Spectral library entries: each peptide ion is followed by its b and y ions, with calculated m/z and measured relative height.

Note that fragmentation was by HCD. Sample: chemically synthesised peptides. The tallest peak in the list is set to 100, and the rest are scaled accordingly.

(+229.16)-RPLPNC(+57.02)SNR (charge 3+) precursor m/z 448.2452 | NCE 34
<pre>
175.119; 84 [y1]
193.639; 21 [b1 2+]
298.708; 14 [b3 2+]
374.164; 49 [y6 2+]
376.194; 21 [y3]
404.256; 29 [b5 2+]
484.271; 26 [b6 2+]
527.787; 27 [b7 2+]
536.225; 37 [y4]
584.808; 57 [b8 2+]
650.267; 46 [y5]
747.320; 100 [y6]
957.457; 13 [y8]
</pre>

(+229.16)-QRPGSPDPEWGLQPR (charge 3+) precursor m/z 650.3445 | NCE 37
<pre>
175.119; 7 [y1]
257.669; 2 [b2 2+]
272.172; 6 [y2]
334.706; 1 [b4 2+]
358.229; 3 [b1]
378.222; 4 [b5 2+]
378.711; 1 [y6 2+]
400.230; 1 [y3]
426.748; 1 [b6 2+]
484.262; 100 [b7 2+]
491.759; 3 [y8 2+]
513.314; 1 [y4]
514.330; 1 [b2]
570.336; 9 [y5]
597.309; 8 [b9 2+]
597.799; 5 [y10 2+]
690.349; 2 [b10 2+]
718.352; 1 [y13 2+]
718.860; 12 [b11 2+]
755.436; 1 [b5]
756.415; 16 [y6]
775.402; 4 [b12 2+]
796.402; 2 [y14 2+]
839.431; 3 [b13 2+]
885.458; 4 [y7]
887.957; 4 [b14 2+]
967.516; 5 [b7]
982.510; 53 [y8]
1097.537; 1 [y9]
1193.611; 2 [b9]
1194.590; 2 [y10]
1435.696; 1 [y13]
1436.712; 1 [b11]
</pre>

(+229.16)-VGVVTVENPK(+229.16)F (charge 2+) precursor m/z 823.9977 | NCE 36
<pre>
329.239; 33 [b1]
386.260; 45 [b2]
485.328; 61 [b3]
523.344; 6 [y2]
584.397; 40 [b4]
620.397; 100 [y3]
631.371; 1 [y9 2+]
685.445; 36 [b5]
734.440; 33 [y4]
741.458; 15 [b10 2+]
784.513; 20 [b6]
863.482; 22 [y5]
913.556; 31 [b7]
962.551; 12 [y6]
1027.599; 29 [b8]
1063.599; 19 [y7]
1124.651; 2 [b9]
1162.667; 12 [y8]
1261.735; 3 [y9]
1318.757; 11 [y10]
</pre>

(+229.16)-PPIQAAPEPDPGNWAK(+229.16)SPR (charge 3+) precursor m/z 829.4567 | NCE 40
<pre>
175.119; 19 [y1]
272.172; 6 [y2]
327.223; 4 [b1]
359.204; 6 [y3]
394.253; 2 [y5 2+]
424.276; 2 [b2]
487.293; 4 [y6 2+]
537.360; 18 [b3]
544.314; 4 [y7 2+]
572.825; 4 [y8 2+]
621.351; 100 [y9 2+]
665.418; 30 [b4]
716.462; 2 [y4]
727.391; 5 [y11 2+]
736.456; 26 [b5]
787.499; 5 [y5]
807.493; 26 [b6]
840.439; 2 [y13 2+]
973.578; 5 [y6]
1033.588; 9 [b8]
1144.642; 5 [y8]
1241.695; 49 [y9]
1245.668; 13 [b10]
1356.722; 3 [y10]
1453.775; 5 [y11]
1679.870; 2 [y13]
</pre>

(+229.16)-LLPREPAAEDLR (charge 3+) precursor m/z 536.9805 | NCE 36
<pre>
175.119; 14 [y1]
288.203; 100 [y2]
343.254; 8 [b1]
355.250; 10 [b4 2+]
386.203; 3 [y7 2+]
403.230; 2 [y3]
419.771; 7 [b5 2+]
456.338; 15 [b2]
503.816; 3 [b7 2+]
532.273; 1 [y4]
539.335; 5 [b8 2+]
577.302; 2 [y10 2+]
603.310; 4 [y5]
603.856; 9 [b9 2+]
633.844; 2 [y11 2+]
661.369; 100 [b10 2+]
674.347; 4 [y6]
717.911; 3 [b11 2+]
771.400; 15 [y7]
900.442; 3 [y8]
</pre>